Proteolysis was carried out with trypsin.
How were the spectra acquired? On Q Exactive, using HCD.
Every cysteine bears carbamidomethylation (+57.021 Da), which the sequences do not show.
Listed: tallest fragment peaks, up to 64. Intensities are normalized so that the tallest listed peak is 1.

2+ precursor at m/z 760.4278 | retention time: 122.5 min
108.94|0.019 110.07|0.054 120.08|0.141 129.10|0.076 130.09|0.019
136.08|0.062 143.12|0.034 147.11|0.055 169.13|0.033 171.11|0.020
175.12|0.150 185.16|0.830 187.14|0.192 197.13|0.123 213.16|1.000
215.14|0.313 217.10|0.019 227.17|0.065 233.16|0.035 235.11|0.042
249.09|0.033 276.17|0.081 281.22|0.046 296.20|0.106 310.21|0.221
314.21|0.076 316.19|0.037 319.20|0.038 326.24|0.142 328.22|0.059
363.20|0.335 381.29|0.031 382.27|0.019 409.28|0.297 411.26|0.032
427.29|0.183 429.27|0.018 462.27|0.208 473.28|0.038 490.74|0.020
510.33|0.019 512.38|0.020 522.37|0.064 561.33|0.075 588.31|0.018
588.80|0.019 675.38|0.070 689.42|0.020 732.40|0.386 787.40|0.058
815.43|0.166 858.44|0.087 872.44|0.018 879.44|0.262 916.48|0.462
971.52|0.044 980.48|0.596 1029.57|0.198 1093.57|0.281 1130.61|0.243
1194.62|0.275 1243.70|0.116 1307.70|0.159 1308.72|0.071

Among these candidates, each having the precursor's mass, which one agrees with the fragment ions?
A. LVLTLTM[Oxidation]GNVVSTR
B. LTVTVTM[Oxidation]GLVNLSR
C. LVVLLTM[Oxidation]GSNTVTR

Choose A, LVLTLTM[Oxidation]GNVVSTR. For the b and y ions, the match counts are 16 for A, 3 for B and 4 for C.

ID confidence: very strong, 99%
Annotation: 175.12 -> y_1+, 276.17 -> y_2+, 363.20 -> y_3+, 462.27 -> y_4+, 561.33 -> y_5+, 675.38 -> y_6+, 732.40 -> y_7+, 879.44 -> y_8+, 980.48 -> y_9+, 490.74 -> y_9++, 1093.57 -> y_10+, 1194.62 -> y_11+, 1307.70 -> y_12+, 213.16 -> b_2+, 326.24 -> b_3+, 427.29 -> b_4+, 815.43 -> y_8-CH4SO+, 916.48 -> y_9-CH4SO+, 1029.57 -> y_10-CH4SO+, 1130.61 -> y_11-CH4SO+, 588.80 -> y_11-H2O++, 1243.70 -> y_12-CH4SO+, 409.28 -> b_4-H2O+, 522.37 -> b_5-H2O+, 185.16 -> a_2+, 187.14 -> int(LT-CO), 197.13 -> int(LT-H2O), 215.14 -> int(LT), 249.09 -> int(TM[Oxidation]), 296.20 -> int(VLT-H2O), 310.21 -> int(LTL-H2O), 314.21 -> int(VLT), 316.19 -> int(TLT), 328.22 -> int(LTL), 429.27 -> int(LTLT)